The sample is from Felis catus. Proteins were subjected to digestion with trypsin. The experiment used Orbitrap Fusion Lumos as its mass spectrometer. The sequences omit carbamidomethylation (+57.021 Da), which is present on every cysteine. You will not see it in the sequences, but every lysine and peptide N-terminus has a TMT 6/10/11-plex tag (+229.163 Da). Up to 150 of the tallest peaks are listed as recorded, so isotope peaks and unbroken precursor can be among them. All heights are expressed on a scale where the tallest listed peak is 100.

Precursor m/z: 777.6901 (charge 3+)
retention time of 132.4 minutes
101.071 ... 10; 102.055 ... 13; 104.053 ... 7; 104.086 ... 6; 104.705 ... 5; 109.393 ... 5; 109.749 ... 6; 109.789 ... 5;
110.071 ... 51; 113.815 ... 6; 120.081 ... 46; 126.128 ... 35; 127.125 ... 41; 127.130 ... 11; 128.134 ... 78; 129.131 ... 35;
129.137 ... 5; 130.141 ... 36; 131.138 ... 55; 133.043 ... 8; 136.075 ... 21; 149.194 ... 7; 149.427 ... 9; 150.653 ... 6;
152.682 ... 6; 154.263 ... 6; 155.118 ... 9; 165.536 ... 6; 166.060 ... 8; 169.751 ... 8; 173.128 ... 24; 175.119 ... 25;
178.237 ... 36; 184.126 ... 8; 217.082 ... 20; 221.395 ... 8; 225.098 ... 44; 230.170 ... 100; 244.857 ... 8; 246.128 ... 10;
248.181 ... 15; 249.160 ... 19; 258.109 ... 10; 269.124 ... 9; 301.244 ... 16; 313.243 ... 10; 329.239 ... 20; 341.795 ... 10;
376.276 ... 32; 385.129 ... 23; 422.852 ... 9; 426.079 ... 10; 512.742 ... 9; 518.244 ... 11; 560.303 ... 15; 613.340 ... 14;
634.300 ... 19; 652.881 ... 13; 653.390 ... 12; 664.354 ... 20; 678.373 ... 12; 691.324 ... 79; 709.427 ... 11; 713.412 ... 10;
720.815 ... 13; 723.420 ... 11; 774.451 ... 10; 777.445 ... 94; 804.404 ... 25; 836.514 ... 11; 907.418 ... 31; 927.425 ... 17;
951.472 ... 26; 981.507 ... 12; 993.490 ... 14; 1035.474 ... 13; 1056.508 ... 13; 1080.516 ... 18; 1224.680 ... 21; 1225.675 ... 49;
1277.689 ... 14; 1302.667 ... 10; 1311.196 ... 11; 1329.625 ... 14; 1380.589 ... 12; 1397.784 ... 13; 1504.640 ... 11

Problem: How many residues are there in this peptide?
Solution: A total of 19 residues.

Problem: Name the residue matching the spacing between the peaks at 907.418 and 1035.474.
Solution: Measured gap 128.056 versus residue mass 128.059: a match to glutamine (Q).

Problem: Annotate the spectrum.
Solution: 175.119 y1; 634.300 y6; 691.324 y7; 804.404 y8; 951.472 y9; 1080.516 y10; 560.303 b3; 907.418 b6; 1035.474 b7; 1380.589 b10; 101.071 immonium Q; 102.055 immonium E; 104.053 immonium M; 120.081 immonium F; 230.170 intact tag; 126.128 tag reporter; 127.125 tag reporter; 127.130 tag reporter; 128.134 tag reporter; 129.131 tag reporter; 129.137 tag reporter; 130.141 tag reporter; 131.138 tag reporter

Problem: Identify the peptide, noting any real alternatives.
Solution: GWSMSEQSEEFIGGMAAER (prob. 99%)